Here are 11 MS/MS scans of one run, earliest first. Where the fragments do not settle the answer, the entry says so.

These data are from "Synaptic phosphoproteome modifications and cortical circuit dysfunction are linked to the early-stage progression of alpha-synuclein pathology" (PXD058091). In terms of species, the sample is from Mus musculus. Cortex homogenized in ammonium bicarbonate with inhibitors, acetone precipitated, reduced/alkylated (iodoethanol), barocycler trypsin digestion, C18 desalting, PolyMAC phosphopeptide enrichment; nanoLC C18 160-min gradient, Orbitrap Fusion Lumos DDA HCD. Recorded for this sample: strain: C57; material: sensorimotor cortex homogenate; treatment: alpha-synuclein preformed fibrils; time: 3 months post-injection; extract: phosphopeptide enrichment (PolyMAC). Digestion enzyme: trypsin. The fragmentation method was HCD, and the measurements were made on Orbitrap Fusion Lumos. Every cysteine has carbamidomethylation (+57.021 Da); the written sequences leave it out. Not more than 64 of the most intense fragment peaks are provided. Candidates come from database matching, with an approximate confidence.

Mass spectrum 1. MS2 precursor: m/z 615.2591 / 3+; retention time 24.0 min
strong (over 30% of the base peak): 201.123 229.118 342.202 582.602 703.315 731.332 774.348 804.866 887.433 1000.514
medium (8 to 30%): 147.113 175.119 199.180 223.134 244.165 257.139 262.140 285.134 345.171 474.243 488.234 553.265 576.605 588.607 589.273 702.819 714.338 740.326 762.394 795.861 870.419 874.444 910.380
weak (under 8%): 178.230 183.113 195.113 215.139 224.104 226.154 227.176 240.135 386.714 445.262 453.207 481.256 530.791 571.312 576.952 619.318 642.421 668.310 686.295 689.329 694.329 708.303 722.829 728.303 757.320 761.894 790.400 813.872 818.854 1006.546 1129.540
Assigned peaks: 175.119 y1 | 223.134 y4²⁺ | 257.139 a2 | 285.134 b2 | 345.171 y6²⁺ | 445.262 y4 | 453.207 y8²⁺ | 553.265 y10²⁺ | 582.602 precursor-H3PO4³⁺ | 668.310 y12²⁺ | 689.329 y6 | 702.819 y13-H3PO4²⁺ | 728.303 b7-H3PO4 | 731.332 y14-H3PO4²⁺ | 804.866 y15-H3PO4²⁺
Match: HFGS(+79.97)TESITDEDGGRR
Estimated confidence: 0.90
Other possibilities: HFGST(+79.97)ESITDEDGGRR, probability 0.05
Positional isomers that this scan does not fully resolve.
Mods: phosphorylation on S4 | Calculated mass: 1842.7534 Da | Bond coverage: 7 of 15 | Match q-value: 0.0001 | Taxon: Mus musculus
Another precursor seems to contribute: VEIIANDQGNR, 2+, precursor 614.82. Ions: 229.118 b2 | 342.202 b3 | 474.243 y4 | 703.315 y6 | 774.348 y7 | 887.433 y8 | 1000.514 y9

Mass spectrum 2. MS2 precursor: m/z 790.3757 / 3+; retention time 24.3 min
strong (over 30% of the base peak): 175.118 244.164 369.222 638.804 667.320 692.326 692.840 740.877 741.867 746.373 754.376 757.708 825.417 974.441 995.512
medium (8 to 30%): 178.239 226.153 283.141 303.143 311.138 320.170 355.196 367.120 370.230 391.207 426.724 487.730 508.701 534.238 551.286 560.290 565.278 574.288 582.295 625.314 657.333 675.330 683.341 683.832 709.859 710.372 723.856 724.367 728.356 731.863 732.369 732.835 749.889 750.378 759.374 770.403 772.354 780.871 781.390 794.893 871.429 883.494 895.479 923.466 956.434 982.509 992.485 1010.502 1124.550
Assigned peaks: 175.118 y1 | 303.143 b2-NH3 | 320.170 b2 | 369.222 y3 | 391.207 b6²⁺ | 426.724 b7²⁺ | 565.278 b10-H2O²⁺ | 574.288 b10²⁺ | 582.295 y6-H3PO4 | 638.804 b11²⁺ | 667.320 b12²⁺ | 683.341 y7-H3PO4 | 723.856 b13²⁺ | 750.378 b14-H2O²⁺ | 754.376 y8-H3PO4 | 757.708 precursor-H3PO4³⁺ | 759.374 b14²⁺ | 794.893 b15²⁺ | 825.417 y9-H3PO4 | 871.429 y18-H3PO4²⁺ | 895.479 a8 | 923.466 b8 | 982.509 a9 | 992.485 b9-H2O | 995.512 y11-H3PO4 | 1010.502 b9 | 1124.550 y12-H3PO4
Match: YRPLHNAASHEGLAATSGS(+79.97)PPR
Estimated confidence: 0.85
Other possibilities: YRPLHNAASHEGLAATS(+79.97)GSPPR, probability 0.15
Positional isomers that this scan does not fully resolve.
Mods: phosphorylation on S19 | Calculated mass: 2368.1074 Da | Bond coverage: 13 of 21 | Taxon: Mus musculus

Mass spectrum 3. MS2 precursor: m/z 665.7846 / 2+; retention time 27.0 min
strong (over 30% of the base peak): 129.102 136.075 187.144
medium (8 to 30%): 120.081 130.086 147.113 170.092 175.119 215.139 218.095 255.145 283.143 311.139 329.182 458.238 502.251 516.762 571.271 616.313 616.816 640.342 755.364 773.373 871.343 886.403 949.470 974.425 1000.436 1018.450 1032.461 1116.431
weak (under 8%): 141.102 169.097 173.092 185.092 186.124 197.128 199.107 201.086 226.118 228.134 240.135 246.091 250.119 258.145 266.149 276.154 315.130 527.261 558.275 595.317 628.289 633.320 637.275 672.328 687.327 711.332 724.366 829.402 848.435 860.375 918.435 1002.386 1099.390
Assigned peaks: 129.102 y1-H2O | 130.086 y1-NH3 | 147.113 y1 | 187.144 a2 | 197.128 b2-H2O | 215.139 b2 | 218.095 int NM-CO | 228.134 int LN | 246.091 int NM | 258.145 y2-H2O | 276.154 y2 | 329.182 b3 | 502.251 y4 | 571.271 y5-H3PO4 | 773.373 y7-H3PO4 | 871.343 y7 | 1002.386 y8 | 1018.450 y9-H3PO4 | 1116.431 y9
Match: TLNMTTS(+79.97)PEEK
Estimated confidence: 0.98
Mods: phosphorylation on S7 | Calculated mass: 1329.5523 Da | Bond coverage: 6 of 10 | Taxon: Mus musculus

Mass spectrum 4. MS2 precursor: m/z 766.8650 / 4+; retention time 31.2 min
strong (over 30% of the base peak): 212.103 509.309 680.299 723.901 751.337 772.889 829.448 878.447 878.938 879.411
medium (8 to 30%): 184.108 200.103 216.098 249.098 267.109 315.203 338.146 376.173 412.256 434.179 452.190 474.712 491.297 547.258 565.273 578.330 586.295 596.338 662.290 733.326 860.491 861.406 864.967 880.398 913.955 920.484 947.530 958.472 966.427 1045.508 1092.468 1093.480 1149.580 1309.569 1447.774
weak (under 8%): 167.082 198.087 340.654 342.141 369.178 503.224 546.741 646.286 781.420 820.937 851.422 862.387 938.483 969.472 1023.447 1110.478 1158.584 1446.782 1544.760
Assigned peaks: 184.108 int PN-CO | 198.087 int QS-H2O | 200.103 int AQ | 212.103 int PN | 216.098 int QS | 249.098 b2-H2O | 267.109 b2 | 315.203 y3 | 338.146 b3 | 340.654 b6²⁺ | 376.173 b7²⁺ | 412.256 y4 | 434.179 b4-H2O | 452.190 b4 | 474.712 b9-H2O²⁺ | 503.224 b10-H2O²⁺ | 509.309 y5 | 546.741 b11-H2O²⁺ | 547.258 b5-H2O | 565.273 b5 | 578.330 y6-H3PO4 | 646.286 b13-H2O²⁺ | 662.290 b6-H2O | 680.299 b6 | 723.901 y15-H3PO4²⁺ | 733.326 b7-H2O | 751.337 b7 | 772.889 y15²⁺ | 829.448 y17-H3PO4²⁺ | 860.491 y9-H3PO4 | 864.967 y18-H3PO4²⁺ | 878.447 y17²⁺ | 913.955 y18²⁺ | 947.530 y10-H3PO4 | 958.472 y9 | 966.427 b9 | 969.472 y19-NH3²⁺ | 1023.447 b10 | 1045.508 y10 | 1092.468 b11-H2O | 1093.480 b11-H2O+i | 1110.478 b11 | 1158.584 y11 | 1309.569 b13 | 1446.782 y15-H3PO4 | 1447.774 y15-H3PO4+i | 1544.760 y15
Match: EHANIDAQSGSQAPNPSTTISPGKS(+79.97)PPPAK
Estimated confidence: 0.90
Other possibilities: EHANIDAQSGSQAPNPSTTIS(+79.97)PGKSPPPAK, probability 0.05
Positional isomers that this scan does not fully resolve.
Mods: phosphorylation on S25 | Calculated mass: 3063.4299 Da | Bond coverage: 18 of 29 | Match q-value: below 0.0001 | Taxon: Mus musculus

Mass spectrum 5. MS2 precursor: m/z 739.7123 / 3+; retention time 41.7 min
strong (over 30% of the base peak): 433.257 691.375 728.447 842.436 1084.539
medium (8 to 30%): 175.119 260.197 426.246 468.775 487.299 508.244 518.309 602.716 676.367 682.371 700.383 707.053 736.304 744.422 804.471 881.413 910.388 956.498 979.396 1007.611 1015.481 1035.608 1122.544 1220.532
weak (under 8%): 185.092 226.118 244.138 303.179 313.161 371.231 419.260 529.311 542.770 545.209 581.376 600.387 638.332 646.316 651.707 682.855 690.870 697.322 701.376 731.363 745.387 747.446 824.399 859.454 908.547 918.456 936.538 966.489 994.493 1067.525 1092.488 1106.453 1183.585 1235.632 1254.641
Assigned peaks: 175.119 y1 | 303.179 y2 | 433.257 b7²⁺ | 468.775 b8²⁺ | 518.309 b9²⁺ | 542.770 y9-H3PO4²⁺ | 581.376 b5 | 707.053 precursor-H3PO4³⁺ | 728.447 b6 | 908.547 a8 | 918.456 y7 | 936.538 b8 | 1007.611 a9 | 1035.608 b9 | 1084.539 y9-H3PO4 | 1254.641 y11-H3PO4
Match: RPLTLFHAVPS(+79.97)TEKQEQR
Estimated confidence: 0.80
Other possibilities: RPLTLFHAVPST(+79.97)EKQEQR, probability 0.10
Positional isomers that this scan does not fully resolve.
Taxon: Mus musculus

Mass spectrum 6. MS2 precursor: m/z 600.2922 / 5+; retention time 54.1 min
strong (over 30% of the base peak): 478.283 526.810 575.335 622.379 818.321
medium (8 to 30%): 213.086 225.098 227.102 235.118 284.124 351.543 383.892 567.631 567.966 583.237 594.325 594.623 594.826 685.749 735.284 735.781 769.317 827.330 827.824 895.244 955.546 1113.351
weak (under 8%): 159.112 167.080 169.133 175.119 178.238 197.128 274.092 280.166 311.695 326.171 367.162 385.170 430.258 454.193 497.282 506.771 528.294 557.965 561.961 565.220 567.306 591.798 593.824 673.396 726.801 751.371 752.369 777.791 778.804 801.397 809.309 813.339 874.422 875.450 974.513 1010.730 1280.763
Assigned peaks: 169.133 int VP-CO | 175.119 y1 | 197.128 int VP | 225.098 b2 | 235.118 int PH | 311.695 y5²⁺ | 326.171 int EVP | 351.543 y9³⁺ | 383.892 y10³⁺ | 478.283 y8²⁺ | 526.810 y9²⁺ | 528.294 int PPPHV | 575.335 y10²⁺ | 622.379 y5 | 673.396 y12²⁺ | 818.321 b15-NH3²⁺
Match: SHS(+79.97)DNGTDAFKEVPSPVPPPHVPPRPR
Estimated confidence: 0.35
Other possibilities: SHSDNGTDAFKEVPS(+79.97)PVPPPHVPPRPR, probability 0.35; SHSDNGT(+79.97)DAFKEVPSPVPPPHVPPRPR, probability 0.10; S(+79.97)HSDNGTDAFKEVPSPVPPPHVPPRPR, probability 0.05
Positional isomers that this scan does not fully resolve.
Taxon: Mus musculus

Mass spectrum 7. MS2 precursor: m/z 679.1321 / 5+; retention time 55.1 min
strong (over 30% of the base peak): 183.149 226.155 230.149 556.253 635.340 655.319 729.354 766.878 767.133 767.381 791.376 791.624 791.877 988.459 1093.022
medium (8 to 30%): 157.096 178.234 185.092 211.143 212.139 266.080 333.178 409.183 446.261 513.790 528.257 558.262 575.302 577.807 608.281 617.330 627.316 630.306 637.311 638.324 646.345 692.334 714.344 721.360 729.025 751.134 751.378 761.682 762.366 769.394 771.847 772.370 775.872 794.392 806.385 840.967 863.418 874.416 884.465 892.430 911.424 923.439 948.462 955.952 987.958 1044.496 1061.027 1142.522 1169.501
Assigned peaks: 212.139 b2-H2O | 230.149 b2 | 333.178 y3 | 409.183 int PSSH | 446.261 y4 | 556.253 int PSSHF | 575.302 y5 | 638.324 b6 | 655.319 int PSSHFV | 761.682 y18³⁺ | 767.381 b7-H2O | 884.465 b8 | 923.439 y15-H3PO4²⁺ | 987.958 y16-H3PO4²⁺ | 988.459 y16-H3PO4²⁺+i | 1044.496 y17-H3PO4²⁺ | 1093.022 y18-H3PO4²⁺
Match: TKPSSHFVPKPIEVCM(+15.99)YREPS(+79.97)LHEIGEK
Estimated confidence: 0.90
Mods: oxidation on M16 and phosphorylation on S21 | Calculated mass: 3390.6142 Da | Bond coverage: 7 of 27 | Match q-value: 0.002 | Taxon: Mus musculus

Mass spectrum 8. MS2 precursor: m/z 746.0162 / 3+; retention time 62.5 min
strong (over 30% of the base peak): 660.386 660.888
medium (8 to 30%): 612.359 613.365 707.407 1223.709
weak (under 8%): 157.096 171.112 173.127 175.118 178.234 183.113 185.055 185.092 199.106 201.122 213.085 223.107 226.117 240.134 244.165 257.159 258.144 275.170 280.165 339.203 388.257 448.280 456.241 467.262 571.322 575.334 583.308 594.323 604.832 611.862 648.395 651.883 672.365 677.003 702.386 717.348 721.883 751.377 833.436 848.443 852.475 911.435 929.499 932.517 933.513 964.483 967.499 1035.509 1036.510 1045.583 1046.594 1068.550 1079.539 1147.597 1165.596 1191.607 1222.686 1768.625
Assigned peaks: 157.096 a2 | 175.118 y1 | 185.092 b2 | 571.322 y5 | 604.832 y11-H3PO4²⁺ | 672.365 y6 | 929.499 y8
Match: SPSLS(+79.97)PSPPS(+79.97)PIEKTPLGER
Estimated confidence: 0.50
Other possibilities: SPSLSPS(+79.97)PPS(+79.97)PIEKTPLGER, probability 0.15; SPS(+79.97)LSPSPPS(+79.97)PIEKTPLGER, probability 0.10
Positional isomers that this scan does not fully resolve.

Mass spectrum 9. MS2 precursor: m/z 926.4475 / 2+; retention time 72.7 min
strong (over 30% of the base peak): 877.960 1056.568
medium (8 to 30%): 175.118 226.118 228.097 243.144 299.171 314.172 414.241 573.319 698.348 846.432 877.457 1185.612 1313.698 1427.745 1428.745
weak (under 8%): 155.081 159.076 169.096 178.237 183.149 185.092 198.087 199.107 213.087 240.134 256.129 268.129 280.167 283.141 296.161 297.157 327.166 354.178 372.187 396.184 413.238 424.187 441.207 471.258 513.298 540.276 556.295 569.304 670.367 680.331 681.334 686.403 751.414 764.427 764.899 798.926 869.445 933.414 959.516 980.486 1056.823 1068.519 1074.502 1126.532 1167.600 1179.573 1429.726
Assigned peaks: 155.081 int PG | 159.076 b2 | 175.118 y1 | 228.097 b3-H3PO4 | 243.144 int NK | 327.166 b4-H3PO4 | 354.178 int NKE-H2O | 372.187 int NKE | 441.207 b5-H3PO4 | 471.258 int VNKE | 556.295 y5-NH3 | 569.304 b6-H3PO4 | 573.319 y5 | 686.403 y6 | 698.348 b7-H3PO4 | 846.432 y7 | 877.457 precursor-H3PO4²⁺ | 959.516 y8 | 1056.568 y9 | 1068.519 b10-H3PO4 | 1167.600 y10-H2O | 1185.612 y10 | 1313.698 y11 | 1427.745 y12 | 1428.745 y12+i
Match: SAS(+79.97)VNKEPICLPGIMR
Estimated confidence: 0.70
Other possibilities: S(+79.97)ASVNKEPICLPGIMR, probability 0.30
Positional isomers that this scan does not fully resolve.
Taxon: Mus musculus

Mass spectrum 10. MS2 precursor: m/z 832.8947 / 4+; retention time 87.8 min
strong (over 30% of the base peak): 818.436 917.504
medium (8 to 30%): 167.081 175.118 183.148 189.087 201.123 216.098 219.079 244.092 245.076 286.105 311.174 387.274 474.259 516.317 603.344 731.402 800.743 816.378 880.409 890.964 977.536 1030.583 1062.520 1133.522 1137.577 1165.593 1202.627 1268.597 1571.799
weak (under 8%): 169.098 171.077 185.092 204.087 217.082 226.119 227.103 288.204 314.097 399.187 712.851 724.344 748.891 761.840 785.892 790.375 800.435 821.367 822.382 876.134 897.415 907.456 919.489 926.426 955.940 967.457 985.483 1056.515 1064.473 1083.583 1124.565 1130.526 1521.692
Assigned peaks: 175.118 y1 | 189.087 a2 | 216.098 int SQ | 217.082 b2 | 244.092 int QD | 245.076 int DE | 286.105 b3-H3PO4 | 288.204 y2 | 387.274 y3 | 399.187 b4-H3PO4 | 516.317 y4 | 603.344 y5 | 731.402 y6 | 785.892 b14-H3PO4²⁺ | 800.435 y7-H2O | 818.436 y7 | 917.504 y8 | 1030.583 y9 | 1521.692 b13
Match: SES(+79.97)LQQNLLHGYAFSQDENGIVSQSEVIR
Estimated confidence: 0.75
Other possibilities: SESLQQNLLHGYAFS(+79.97)QDENGIVSQSEVIR, probability 0.10; S(+79.97)ESLQQNLLHGYAFSQDENGIVSQSEVIR, probability 0.05; SESLQQNLLHGY(+79.97)AFSQDENGIVSQSEVIR, probability 0.05
Positional isomers that this scan does not fully resolve.
Taxon: Mus musculus

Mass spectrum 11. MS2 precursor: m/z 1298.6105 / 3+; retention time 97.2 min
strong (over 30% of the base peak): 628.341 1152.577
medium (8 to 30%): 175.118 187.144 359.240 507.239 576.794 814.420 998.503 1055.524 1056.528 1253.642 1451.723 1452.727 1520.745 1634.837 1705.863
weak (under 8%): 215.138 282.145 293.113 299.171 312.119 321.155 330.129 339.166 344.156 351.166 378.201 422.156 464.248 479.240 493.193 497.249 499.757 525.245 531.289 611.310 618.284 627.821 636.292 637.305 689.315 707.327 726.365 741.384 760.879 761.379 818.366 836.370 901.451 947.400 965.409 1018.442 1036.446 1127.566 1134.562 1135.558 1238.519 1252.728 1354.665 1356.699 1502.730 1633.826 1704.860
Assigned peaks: 175.118 y1 | 187.144 a2 | 215.138 b2 | 293.113 int YE | 299.171 int QVA | 312.119 int EEA-H2O | 330.129 int EEA | 339.166 int PGPS | 344.156 int SQQ | 359.240 y3 | 378.201 b3 | 422.156 int YEE | 493.193 int YEEA | 499.757 y9²⁺ | 507.239 b4 | 525.245 int PGPSW | 531.289 y5 | 576.794 y11²⁺ | 611.310 y6-NH3 | 618.284 b5-H2O | 628.341 y6 | 636.292 b5 | 689.315 b6-H2O | 707.327 b6 | 726.365 y14²⁺ | 760.879 y15-H3PO4²⁺ | 761.379 y15-H3PO4²⁺+i | 814.420 y7 | 818.366 b7-H2O | 836.370 b7 | 901.451 y8 | 947.400 b8-H2O | 965.409 b8 | 998.503 y9 | 1018.442 b9-H2O | 1036.446 b9 | 1055.524 y10 | 1056.528 y10+i | 1134.562 y11-H2O | 1135.558 y11-NH3 | 1152.577 y11 | 1238.519 b11 | 1253.642 y12 | 1354.665 y13 | 1451.723 y14 | 1452.727 y14+i | 1520.745 y15-H3PO4 | 1633.826 y16-H3PO4 | 1634.837 y16-H3PO4+i | 1704.860 y17-H3PO4 | 1705.863 y17-H3PO4+i
Match: TLYEEAEEASDISQQVANLAIS(+79.97)PTTPGPSWPGDALR
Estimated confidence: 0.99
Mods: phosphorylation on S22 | Calculated mass: 3892.8044 Da | Bond coverage: 21 of 35 | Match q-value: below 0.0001 | Taxon: Mus musculus